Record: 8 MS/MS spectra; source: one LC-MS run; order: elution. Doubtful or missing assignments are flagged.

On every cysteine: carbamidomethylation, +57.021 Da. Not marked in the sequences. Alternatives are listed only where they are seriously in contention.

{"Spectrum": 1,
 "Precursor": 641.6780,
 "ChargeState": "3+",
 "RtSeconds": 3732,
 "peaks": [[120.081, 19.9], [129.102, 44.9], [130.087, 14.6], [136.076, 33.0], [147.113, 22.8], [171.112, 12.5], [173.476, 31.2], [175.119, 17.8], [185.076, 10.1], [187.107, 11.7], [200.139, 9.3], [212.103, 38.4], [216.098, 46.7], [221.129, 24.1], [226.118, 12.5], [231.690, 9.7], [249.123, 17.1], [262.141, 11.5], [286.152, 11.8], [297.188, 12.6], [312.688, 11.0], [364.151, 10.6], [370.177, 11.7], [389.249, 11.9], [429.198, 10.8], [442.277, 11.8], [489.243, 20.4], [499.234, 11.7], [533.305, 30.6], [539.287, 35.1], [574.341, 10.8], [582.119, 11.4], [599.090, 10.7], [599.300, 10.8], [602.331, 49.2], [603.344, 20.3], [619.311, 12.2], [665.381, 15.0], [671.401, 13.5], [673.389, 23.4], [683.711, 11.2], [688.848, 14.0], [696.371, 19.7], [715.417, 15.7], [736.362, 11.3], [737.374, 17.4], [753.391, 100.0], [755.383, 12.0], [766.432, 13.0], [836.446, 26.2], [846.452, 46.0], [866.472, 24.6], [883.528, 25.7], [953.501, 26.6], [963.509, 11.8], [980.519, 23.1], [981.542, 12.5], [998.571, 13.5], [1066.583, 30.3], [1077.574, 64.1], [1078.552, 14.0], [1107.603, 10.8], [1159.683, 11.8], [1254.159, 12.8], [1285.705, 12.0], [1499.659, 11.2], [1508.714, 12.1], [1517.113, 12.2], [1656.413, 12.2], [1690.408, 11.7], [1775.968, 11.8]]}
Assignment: (fo)-FKGQILMPNIGYGSNKK [0.90]
Error: +2.0 ppm
Precursor neutral mass: 1922.012 Da
Interpreted peaks: {"immonium F": 120.081, "y1-H2O": 129.102, "y1-NH3": 130.087, "immonium Y": 136.076, "y1": 147.113, "internal-IG": 171.112, "internal-PN": 212.103, "b2-H2O": 286.152, "y3": 389.249, "b4": 489.243, "y5": 533.305, "y10++": 539.287, "b5": 602.331, "y6": 696.371, "b6": 715.417, "y7-NH3": 736.362, "y7": 753.391, "b7": 846.452, "y8": 866.472, "y9": 980.519, "y10": 1077.574}

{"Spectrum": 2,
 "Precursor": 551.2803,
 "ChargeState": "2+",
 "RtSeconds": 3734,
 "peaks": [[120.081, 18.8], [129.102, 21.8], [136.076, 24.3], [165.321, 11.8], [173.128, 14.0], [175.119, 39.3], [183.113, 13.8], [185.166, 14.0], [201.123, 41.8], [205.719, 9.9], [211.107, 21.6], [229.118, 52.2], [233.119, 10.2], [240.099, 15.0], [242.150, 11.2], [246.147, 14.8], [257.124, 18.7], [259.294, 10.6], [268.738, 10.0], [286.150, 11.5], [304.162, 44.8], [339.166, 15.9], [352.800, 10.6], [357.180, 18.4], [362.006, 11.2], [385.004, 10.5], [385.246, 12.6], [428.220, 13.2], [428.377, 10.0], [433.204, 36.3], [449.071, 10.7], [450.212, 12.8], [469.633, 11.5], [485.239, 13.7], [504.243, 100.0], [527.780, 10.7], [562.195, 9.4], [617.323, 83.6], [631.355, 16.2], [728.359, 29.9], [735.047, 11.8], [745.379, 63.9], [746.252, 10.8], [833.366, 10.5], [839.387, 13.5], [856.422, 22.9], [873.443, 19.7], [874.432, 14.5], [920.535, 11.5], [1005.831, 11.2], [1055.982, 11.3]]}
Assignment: (fo)-SLQQLAEER [0.90]
Error: -0.1 ppm
Precursor neutral mass: 1100.546 Da
Interpreted peaks: {"y1": 175.119, "a2": 201.123, "b2-H2O": 211.107, "b2": 229.118, "internal-LQ": 242.150, "internal-QQ": 257.124, "y2-H2O": 286.150, "y2": 304.162, "b3-H2O": 339.166, "b3": 357.180, "y7-H2O++": 428.220, "y3": 433.204, "b4": 485.239, "y4": 504.243, "y5": 617.323, "y6-NH3": 728.359, "y6": 745.379, "y7-NH3": 856.422, "y7": 873.443}

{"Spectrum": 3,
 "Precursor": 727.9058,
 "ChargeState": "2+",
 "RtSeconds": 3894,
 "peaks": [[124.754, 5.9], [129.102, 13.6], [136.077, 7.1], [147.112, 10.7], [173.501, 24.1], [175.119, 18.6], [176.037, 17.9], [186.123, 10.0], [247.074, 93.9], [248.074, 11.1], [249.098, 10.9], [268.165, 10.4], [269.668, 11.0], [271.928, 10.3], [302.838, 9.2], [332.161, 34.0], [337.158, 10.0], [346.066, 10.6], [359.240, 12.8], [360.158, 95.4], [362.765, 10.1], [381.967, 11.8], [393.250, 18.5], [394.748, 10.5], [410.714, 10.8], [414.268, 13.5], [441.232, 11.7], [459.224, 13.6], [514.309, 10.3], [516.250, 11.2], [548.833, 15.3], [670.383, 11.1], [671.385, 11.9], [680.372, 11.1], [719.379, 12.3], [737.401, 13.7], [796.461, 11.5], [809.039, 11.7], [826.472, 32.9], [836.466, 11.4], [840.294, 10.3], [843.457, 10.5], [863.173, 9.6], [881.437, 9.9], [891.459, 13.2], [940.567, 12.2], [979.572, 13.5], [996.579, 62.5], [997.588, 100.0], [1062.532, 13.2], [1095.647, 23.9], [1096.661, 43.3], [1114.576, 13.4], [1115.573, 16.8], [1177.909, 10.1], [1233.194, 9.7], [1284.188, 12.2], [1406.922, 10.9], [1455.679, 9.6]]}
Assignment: (fo)-M(ox)ALVGLGVSHSVLK [0.90]
Error: +0.5 ppm
Precursor neutral mass: 1453.797 Da
Interpreted peaks: {"y1-H2O": 129.102, "y1": 147.112, "b1": 176.037, "b2": 247.074, "a3": 332.161, "b3": 360.158, "b4": 459.224, "b5": 516.250, "y6": 670.383, "y8": 826.472, "y10": 996.579, "y11": 1095.647}

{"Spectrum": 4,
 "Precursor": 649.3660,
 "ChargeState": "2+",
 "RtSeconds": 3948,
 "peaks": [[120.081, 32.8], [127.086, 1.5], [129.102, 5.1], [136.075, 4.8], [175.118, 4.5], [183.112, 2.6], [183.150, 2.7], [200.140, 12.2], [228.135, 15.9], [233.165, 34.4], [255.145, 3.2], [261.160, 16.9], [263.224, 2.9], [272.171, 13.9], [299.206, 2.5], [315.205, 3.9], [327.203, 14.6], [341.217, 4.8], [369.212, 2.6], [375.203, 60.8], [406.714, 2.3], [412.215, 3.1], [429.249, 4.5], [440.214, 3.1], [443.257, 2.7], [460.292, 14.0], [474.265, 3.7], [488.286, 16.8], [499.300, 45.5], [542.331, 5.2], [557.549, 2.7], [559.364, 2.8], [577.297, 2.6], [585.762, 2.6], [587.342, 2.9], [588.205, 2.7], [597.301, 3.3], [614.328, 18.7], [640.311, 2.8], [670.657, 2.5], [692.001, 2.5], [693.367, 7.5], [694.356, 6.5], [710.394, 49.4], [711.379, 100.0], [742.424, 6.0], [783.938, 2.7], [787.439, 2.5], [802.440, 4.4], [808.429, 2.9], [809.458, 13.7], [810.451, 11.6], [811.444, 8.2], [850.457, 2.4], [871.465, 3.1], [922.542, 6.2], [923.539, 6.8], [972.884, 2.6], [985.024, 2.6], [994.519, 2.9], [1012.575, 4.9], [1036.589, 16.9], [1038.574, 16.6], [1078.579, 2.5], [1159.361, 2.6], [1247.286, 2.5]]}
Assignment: FINLVPN(deam)NIPR [0.95]
Error: -1.2 ppm
Precursor neutral mass: 1296.717 Da
Interpreted peaks: {"immonium F": 120.081, "y1": 175.118, "internal-IN-CO": 200.140, "internal-IN": 228.135, "a2": 233.165, "y2-NH3": 255.145, "b2": 261.160, "y2": 272.171, "internal-NLV": 327.203, "internal-INL": 341.217, "b3": 375.203, "internal-PN(deam)NI": 440.214, "a4": 460.292, "b4": 488.286, "y4": 499.300, "y5-NH3": 597.301, "y5": 614.328, "y6-NH3": 694.356, "y6": 711.379, "y7": 810.451, "y8": 923.539}

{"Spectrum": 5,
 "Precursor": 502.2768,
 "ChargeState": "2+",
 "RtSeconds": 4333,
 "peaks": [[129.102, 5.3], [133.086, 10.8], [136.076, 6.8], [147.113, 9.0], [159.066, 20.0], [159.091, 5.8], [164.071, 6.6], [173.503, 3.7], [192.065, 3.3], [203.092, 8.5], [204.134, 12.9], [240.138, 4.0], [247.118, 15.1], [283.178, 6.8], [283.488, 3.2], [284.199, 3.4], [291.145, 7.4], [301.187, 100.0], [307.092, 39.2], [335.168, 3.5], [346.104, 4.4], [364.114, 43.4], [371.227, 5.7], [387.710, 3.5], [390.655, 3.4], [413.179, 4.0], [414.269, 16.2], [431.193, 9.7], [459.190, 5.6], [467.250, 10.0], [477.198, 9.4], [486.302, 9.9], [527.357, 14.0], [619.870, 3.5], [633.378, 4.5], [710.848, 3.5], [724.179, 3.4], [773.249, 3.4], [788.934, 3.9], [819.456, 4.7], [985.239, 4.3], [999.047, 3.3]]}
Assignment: (fo)-YDGIILPGK [0.90]
Error: +0.4 ppm
Precursor neutral mass: 1002.539 Da
Interpreted peaks: {"y1-H2O": 129.102, "immonium Y": 136.076, "y1": 147.113, "a1": 164.071, "b1": 192.065, "y2": 204.134, "y3-H2O": 283.178, "internal-GII": 284.199, "y3": 301.187, "b2": 307.092, "b3-H2O": 346.104, "b3": 364.114, "y4": 414.269, "b4-H2O": 459.190, "b4": 477.198, "y5": 527.357}

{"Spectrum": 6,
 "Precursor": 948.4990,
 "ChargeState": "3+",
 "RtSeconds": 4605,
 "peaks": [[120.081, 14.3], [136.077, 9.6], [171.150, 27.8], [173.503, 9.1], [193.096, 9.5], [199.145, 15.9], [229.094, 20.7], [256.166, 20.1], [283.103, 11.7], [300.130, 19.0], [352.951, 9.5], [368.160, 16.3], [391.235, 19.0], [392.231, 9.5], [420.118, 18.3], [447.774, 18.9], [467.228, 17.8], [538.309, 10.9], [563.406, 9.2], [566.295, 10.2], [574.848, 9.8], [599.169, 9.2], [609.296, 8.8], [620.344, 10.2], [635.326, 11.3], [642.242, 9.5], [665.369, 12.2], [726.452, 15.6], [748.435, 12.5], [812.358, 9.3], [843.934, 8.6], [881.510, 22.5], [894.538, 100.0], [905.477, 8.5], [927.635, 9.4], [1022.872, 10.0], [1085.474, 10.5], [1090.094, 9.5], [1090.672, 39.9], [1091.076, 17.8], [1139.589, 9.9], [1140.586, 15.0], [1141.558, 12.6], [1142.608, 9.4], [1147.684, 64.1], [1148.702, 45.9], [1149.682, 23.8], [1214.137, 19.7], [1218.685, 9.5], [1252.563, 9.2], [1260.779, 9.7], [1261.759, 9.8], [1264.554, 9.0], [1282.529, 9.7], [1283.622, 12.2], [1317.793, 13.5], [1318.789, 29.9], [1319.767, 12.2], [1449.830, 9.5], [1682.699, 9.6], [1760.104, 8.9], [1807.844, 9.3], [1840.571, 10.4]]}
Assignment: VVGYFVSGCDPTIMGIGPVPAIN(-nh3)GALKK [0.35]
Precursor neutral mass: 2842.475 Da
Interpreted peaks: {"immonium F": 120.081, "immonium Y": 136.077, "a2": 171.150, "b2": 199.145, "b3": 256.166, "internal-GYF": 368.160, "internal-SGCD": 420.118, "y9++": 447.774, "internal-VGYF": 467.228, "b5": 566.295, "b6": 665.369, "y7": 726.452, "y9": 894.538, "y11": 1090.672, "y23++": 1139.589, "y12": 1147.684, "y13": 1260.779, "b12-H2O": 1264.554, "y14": 1317.793}

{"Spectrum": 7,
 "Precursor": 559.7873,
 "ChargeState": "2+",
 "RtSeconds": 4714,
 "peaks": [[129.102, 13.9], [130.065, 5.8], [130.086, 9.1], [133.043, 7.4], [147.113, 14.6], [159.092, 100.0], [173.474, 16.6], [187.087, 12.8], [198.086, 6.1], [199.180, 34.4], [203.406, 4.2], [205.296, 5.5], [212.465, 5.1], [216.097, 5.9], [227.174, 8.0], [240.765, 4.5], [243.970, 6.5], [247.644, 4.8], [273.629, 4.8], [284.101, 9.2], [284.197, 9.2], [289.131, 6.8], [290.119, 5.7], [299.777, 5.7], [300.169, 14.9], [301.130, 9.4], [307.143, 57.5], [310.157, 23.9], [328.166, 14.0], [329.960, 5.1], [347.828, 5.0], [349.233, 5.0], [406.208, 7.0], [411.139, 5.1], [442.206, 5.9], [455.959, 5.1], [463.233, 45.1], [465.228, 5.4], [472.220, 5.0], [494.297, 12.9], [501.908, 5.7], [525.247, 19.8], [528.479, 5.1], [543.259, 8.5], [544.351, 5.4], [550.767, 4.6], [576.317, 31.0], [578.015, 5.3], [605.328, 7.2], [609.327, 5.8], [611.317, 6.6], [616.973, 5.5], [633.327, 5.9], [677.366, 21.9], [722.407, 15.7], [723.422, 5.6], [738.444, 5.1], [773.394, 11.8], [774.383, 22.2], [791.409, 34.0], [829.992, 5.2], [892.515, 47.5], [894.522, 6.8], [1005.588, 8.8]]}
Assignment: (fo)-LWNTLGVCK [0.85]
Error: +0.9 ppm
Precursor neutral mass: 1117.560 Da
Interpreted peaks: {"y1-H2O": 129.102, "y1-NH3": 130.086, "immonium C(cam)": 133.043, "y1": 147.113, "immonium W": 159.092, "internal-NT-H2O": 198.086, "internal-NT": 216.097, "y2-H2O": 289.131, "y2-NH3": 290.119, "a2": 300.169, "internal-WN": 301.130, "y2": 307.143, "b2-H2O": 310.157, "b2": 328.166, "y3": 406.208, "b3": 442.206, "y4": 463.233, "b4-H2O": 525.247, "b4": 543.259, "y5": 576.317, "y6": 677.366, "y7-H2O": 773.394, "y7-NH3": 774.383, "y7": 791.409}

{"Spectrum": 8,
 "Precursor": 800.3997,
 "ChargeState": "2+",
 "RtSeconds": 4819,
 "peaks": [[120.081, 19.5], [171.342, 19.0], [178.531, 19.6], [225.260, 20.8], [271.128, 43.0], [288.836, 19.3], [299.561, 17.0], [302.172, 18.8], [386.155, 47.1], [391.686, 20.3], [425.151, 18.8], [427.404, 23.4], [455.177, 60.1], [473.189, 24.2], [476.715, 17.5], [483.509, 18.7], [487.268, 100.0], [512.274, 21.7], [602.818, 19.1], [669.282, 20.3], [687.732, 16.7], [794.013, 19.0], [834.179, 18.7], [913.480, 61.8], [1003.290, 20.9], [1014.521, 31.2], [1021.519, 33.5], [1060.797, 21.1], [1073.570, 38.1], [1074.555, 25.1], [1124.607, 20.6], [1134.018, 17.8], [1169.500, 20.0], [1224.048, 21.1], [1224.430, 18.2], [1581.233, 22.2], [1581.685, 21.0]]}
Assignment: (fo)-ELDSITPDITPGWK [0.40]
Precursor neutral mass: 1598.785 Da
Interpreted peaks: {"b2": 271.128, "internal-SIT": 302.172, "b3": 386.155, "b4-H2O": 455.177, "b4": 473.189, "y4": 487.268, "y8": 913.480, "y9": 1014.521}

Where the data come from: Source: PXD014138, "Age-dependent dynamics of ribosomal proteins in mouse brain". The sample was sourced from Mus musculus. Experimental condition: strain: CD-1 IGS. Enzyme: trypsin. Analysis was carried out on Orbitrap Fusion.